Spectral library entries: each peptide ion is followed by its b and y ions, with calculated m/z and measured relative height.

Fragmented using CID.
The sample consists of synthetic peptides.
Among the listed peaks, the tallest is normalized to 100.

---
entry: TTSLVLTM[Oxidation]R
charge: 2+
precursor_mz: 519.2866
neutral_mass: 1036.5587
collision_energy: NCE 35
masses: [175.119, 203.103, 290.135, 318.181, 322.154, 374.723, 403.219, 418.239, 423.202, 468.763, 502.287, 536.286, 615.371, 635.354, 716.419, 748.439, 835.471, 863.454]
heights: [9, 20, 3, 2, 14, 1, 12, 17, 54, 5, 27, 100, 17, 68, 4, 16, 69, 2]
annotation: ["y_1", "b_2", "b_3", "y_5^2", "y_2", "y_6^2", "b_4", "y_7^2", "y_3", "y_8^2", "b_5", "y_4", "b_6", "y_5", "b_7", "y_6", "y_7", "b_8"]

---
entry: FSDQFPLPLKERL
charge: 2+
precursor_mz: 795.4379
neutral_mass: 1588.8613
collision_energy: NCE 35
masses: [288.203, 350.135, 378.242, 417.246, 478.193, 483.311, 545.341, 556.845, 620.874, 625.262, 658.425, 678.388, 721.904, 722.314, 729.891, 755.477, 835.398, 868.561, 965.614, 1045.535, 1112.683, 1302.673]
heights: [2, 2, 2, 4, 7, 3, 6, 4, 15, 7, 2, 11, 6, 4, 11, 29, 4, 3, 100, 3, 14, 2]
annotation: ["y_2", "b_3", "y_6^2", "y_3", "b_4", "y_8^2", "y_4", "y_9^2", "y_10^2", "b_5", "y_5", "y_11^2", "y_12^2", "b_6", "b_12^2", "y_6", "b_7", "y_7", "y_8", "b_9", "y_9", "b_11"]

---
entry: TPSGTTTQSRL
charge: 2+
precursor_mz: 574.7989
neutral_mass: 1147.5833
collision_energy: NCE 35
masses: [199.108, 286.140, 288.203, 343.161, 375.235, 403.722, 444.209, 475.749, 503.294, 509.252, 524.275, 545.257, 604.341, 646.304, 705.389, 774.363, 806.437, 861.395, 863.458, 950.490, 1047.543]
heights: [18, 5, 5, 6, 27, 2, 13, 12, 26, 58, 100, 3, 44, 3, 55, 2, 25, 2, 47, 52, 2]
annotation: ["b_2", "b_3", "y_2", "b_4", "y_3", "y_7^2", "b_5", "y_9^2", "y_4", "b_10^2", "y_10^2", "b_6", "y_5", "b_7", "y_6", "b_8", "y_7", "b_9", "y_8", "y_9", "y_10"]

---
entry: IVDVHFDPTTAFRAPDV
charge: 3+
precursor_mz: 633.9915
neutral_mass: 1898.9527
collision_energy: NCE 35
masses: [213.160, 233.113, 282.661, 328.187, 330.166, 352.690, 356.195, 388.208, 401.203, 413.708, 427.255, 438.732, 462.235, 489.256, 512.759, 537.783, 557.304, 563.282, 564.314, 595.296, 598.801, 668.830, 672.335, 704.373, 711.382, 737.360, 750.386, 775.410, 785.904, 786.894, 826.409, 834.431, 844.407, 876.457, 891.944, 893.942, 923.462, 977.505, 1024.510, 1074.558, 1125.557]
heights: [6, 6, 5, 6, 18, 3, 1, 9, 14, 4, 3, 23, 5, 29, 13, 22, 29, 23, 10, 73, 46, 4, 32, 69, 6, 8, 45, 37, 100, 22, 26, 12, 45, 26, 87, 12, 4, 1, 19, 3, 3]
annotation: ["b_2", "y_2", "b_5^2", "b_3", "y_3", "y_6^2", "b_6^2", "y_7^2", "y_4", "b_7^2", "b_4", "y_8^2", "b_8^2", "y_9^2", "b_9^2", "y_10^2", "y_5", "b_10^2", "b_5", "y_11^2", "b_11^2", "y_12^2", "b_12^2", "y_6", "b_6", "y_13^2", "b_13^2", "y_7", "b_14^2", "y_14^2", "b_7", "b_15^2", "y_15^2", "y_8", "b_16^2", "y_16^2", "b_8", "y_9", "b_9", "y_10", "b_10"]

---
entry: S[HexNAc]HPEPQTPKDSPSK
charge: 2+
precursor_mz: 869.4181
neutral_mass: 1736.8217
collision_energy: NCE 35
masses: [331.198, 418.230, 428.178, 533.257, 542.785, 654.273, 655.833, 704.323, 751.326, 758.404, 796.365, 859.452, 980.432, 1084.563, 1205.580, 1213.606, 1310.659, 1320.607, 1407.639]
heights: [2, 26, 4, 4, 18, 8, 100, 19, 2, 12, 1, 3, 2, 44, 3, 3, 93, 18, 3]
annotation: ["y_3", "y_4", "b_2", "y_5", "y_10^2", "b_4", "y_12^2", "b_11^2", "b_5", "y_7", "b_13^2", "y_8", "b_7", "y_10", "b_9", "y_11", "y_12", "b_10", "b_11"]

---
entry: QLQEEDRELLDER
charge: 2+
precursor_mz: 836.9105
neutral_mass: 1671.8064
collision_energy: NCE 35
masses: [242.150, 304.162, 370.208, 419.188, 465.754, 499.251, 514.736, 532.273, 571.278, 627.820, 628.294, 645.357, 652.310, 685.333, 716.339, 743.321, 749.855, 772.881, 774.399, 899.422, 930.500, 1028.464, 1045.527, 1141.548, 1174.570, 1254.632, 1303.612, 1369.659, 1431.671, 1498.702]
heights: [4, 38, 8, 44, 3, 5, 16, 44, 1, 7, 18, 54, 6, 3, 44, 34, 6, 100, 41, 2, 47, 30, 58, 3, 27, 1, 38, 28, 12, 5]
annotation: ["b_2", "y_2", "b_3", "y_3", "y_7^2", "b_4", "b_8^2", "y_4", "b_9^2", "b_10^2", "b_5", "y_5", "y_10^2", "b_11^2", "y_11^2", "b_6", "b_12^2", "y_12^2", "y_6", "b_7", "y_7", "b_8", "y_8", "b_9", "y_9", "b_10", "y_10", "b_11", "y_11", "b_12"]

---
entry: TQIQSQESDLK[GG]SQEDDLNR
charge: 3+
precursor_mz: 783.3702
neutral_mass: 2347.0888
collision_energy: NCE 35
masses: [230.114, 289.162, 343.198, 402.246, 445.204, 471.256, 488.720, 517.273, 558.288, 609.789, 632.300, 666.331, 686.347, 723.845, 730.355, 761.342, 767.361, 815.389, 831.882, 858.905, 889.401, 895.911, 902.421, 916.419, 939.427, 973.932, 976.433, 1003.456, 1017.448, 1030.474, 1059.999, 1087.496, 1130.532, 1218.571, 1331.655, 1372.670]
heights: [13, 3, 14, 6, 1, 10, 2, 9, 7, 29, 17, 16, 10, 9, 5, 25, 20, 5, 18, 5, 11, 9, 6, 6, 47, 4, 39, 78, 5, 5, 100, 3, 8, 3, 1, 2]
annotation: ["b_2", "y_2", "b_3", "y_3", "y_7^2", "b_4", "y_8^2", "y_4", "b_5", "y_9^2", "y_5", "y_10^2", "b_6", "y_11^2", "b_12^2", "y_6", "y_12^2", "b_7", "y_13^2", "b_14^2", "y_7", "y_14^2", "b_8", "b_15^2", "y_15^2", "b_16^2", "y_8", "y_16^2", "b_9", "b_17^2", "y_17^2", "b_18^2", "b_10", "y_9", "y_10", "b_11"]

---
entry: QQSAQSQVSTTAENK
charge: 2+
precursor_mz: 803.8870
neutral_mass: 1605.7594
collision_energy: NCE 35
masses: [261.156, 390.198, 461.235, 562.283, 632.312, 663.331, 675.828, 750.363, 849.431, 857.411, 977.490, 1064.522, 1192.580, 1263.618, 1350.650]
heights: [8, 8, 19, 23, 4, 27, 4, 100, 38, 12, 19, 58, 19, 8, 23]
annotation: ["y_2", "y_3", "y_4", "y_5", "y_12^2", "y_6", "y_13^2", "y_7", "y_8", "b_8", "y_9", "y_10", "y_11", "y_12", "y_13"]

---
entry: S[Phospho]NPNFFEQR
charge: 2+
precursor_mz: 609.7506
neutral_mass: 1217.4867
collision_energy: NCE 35
masses: [175.119, 282.049, 303.178, 363.682, 379.101, 420.704, 432.220, 469.230, 493.144, 526.251, 579.289, 640.213, 726.357, 787.281, 840.400, 916.324, 937.453, 1044.382]
heights: [2, 10, 12, 2, 1, 9, 26, 100, 6, 3, 54, 24, 17, 6, 34, 2, 39, 3]
annotation: ["y_1", "b_2", "y_2", "y_5^2", "b_3", "y_6^2", "y_3", "y_7^2", "b_4", "y_8^2", "y_4", "b_5", "y_5", "b_6", "y_6", "b_7", "y_7", "b_8"]

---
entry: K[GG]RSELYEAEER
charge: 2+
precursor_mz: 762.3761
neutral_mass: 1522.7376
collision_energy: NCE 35
masses: [304.162, 364.706, 399.246, 433.204, 446.238, 486.278, 504.241, 510.759, 546.278, 610.799, 615.321, 633.284, 641.307, 675.320, 728.405, 796.347, 891.468, 909.431, 1020.511, 1038.474, 1091.548, 1125.506, 1220.591, 1349.633]
heights: [83, 5, 11, 7, 3, 5, 69, 4, 8, 4, 32, 13, 5, 9, 15, 14, 16, 48, 87, 10, 19, 46, 100, 46]
annotation: ["y_2", "b_5^2", "b_2", "y_3", "b_6^2", "b_3", "y_4", "b_7^2", "b_8^2", "b_9^2", "b_4", "y_5", "y_10^2", "b_10^2", "b_5", "y_6", "b_6", "y_7", "b_7", "y_8", "b_8", "y_9", "b_9", "b_10"]

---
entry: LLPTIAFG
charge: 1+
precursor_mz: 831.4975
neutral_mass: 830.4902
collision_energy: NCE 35
masses: [294.145, 407.229, 425.276, 538.360, 605.329, 609.397, 718.413, 756.465]
heights: [8, 9, 6, 20, 100, 57, 4, 81]
annotation: ["y_3", "y_4", "b_4", "b_5", "y_6", "b_6", "y_7", "b_7"]

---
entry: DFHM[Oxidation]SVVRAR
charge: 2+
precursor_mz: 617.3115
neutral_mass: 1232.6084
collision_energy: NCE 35
masses: [246.156, 400.162, 402.257, 417.734, 486.264, 501.326, 530.256, 547.197, 559.798, 600.394, 687.426, 834.461, 988.467, 1059.504]
heights: [2, 5, 1, 2, 7, 3, 4, 3, 100, 7, 4, 2, 2, 5]
annotation: ["y_2", "b_3", "y_3", "y_7^2", "y_8^2", "y_4", "b_9^2", "b_4", "y_9^2", "y_5", "y_6", "y_7", "b_8", "b_9"]

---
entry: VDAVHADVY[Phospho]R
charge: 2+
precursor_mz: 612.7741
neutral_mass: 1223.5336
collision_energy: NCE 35
masses: [215.103, 286.140, 352.144, 385.208, 418.149, 420.674, 470.208, 505.726, 517.217, 522.267, 525.718, 563.240, 593.304, 632.244, 703.281, 708.331, 807.400, 840.340, 939.408, 1010.445, 1050.429]
heights: [10, 23, 1, 6, 7, 96, 21, 100, 29, 32, 2, 19, 20, 41, 81, 16, 7, 93, 6, 3, 5]
annotation: ["b_2", "b_3", "y_5^2", "b_4", "y_2", "y_6^2", "y_7^2", "y_8^2", "y_3", "b_5", "b_9^2", "y_9^2", "b_6", "y_4", "y_5", "b_7", "b_8", "y_6", "y_7", "y_8", "b_9"]